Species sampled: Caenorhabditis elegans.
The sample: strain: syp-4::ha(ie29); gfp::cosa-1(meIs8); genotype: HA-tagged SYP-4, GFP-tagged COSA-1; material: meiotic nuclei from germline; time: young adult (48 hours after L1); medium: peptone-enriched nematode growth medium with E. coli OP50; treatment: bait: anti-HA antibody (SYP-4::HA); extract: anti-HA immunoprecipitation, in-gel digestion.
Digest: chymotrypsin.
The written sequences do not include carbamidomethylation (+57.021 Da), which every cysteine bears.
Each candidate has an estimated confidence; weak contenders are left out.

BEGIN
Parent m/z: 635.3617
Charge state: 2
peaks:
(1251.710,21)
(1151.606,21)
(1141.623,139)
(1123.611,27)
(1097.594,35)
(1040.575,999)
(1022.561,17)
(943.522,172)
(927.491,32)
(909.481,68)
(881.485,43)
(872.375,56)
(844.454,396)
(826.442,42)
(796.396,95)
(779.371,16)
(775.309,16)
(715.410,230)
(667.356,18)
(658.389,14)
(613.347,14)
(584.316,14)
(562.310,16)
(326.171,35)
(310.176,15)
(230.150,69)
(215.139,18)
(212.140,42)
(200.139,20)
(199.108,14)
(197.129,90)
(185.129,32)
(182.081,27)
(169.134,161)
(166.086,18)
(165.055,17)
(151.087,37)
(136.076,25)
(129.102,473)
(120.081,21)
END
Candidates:
1. KTPVEGQREIL: 99%
Elemental formula: C55H96N16O18
Explained intensity: 69%
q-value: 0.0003
Taxon: Caenorhabditis elegans
Observed mass: 1268.709 Da
Order taken from the database: Q7-L11
Peak identities:
m/z 658.389: y5
m/z 715.410: y6
m/z 844.454: y7
m/z 943.522: y8
m/z 1040.575: y9
m/z 1141.623: y10
m/z 230.150: b2
m/z 826.442: y7-H2O
m/z 1022.561: y9-H2O
m/z 1123.611: y10-H2O
m/z 562.310: y10-H2O²⁺
m/z 212.140: b2-H2O
m/z 310.176: b3-NH3
m/z 169.134: internal-PV-CO
m/z 197.129: internal-PV
m/z 199.108: internal-TP
m/z 326.171: internal-PVE
m/z 667.356: internal-PVEGQR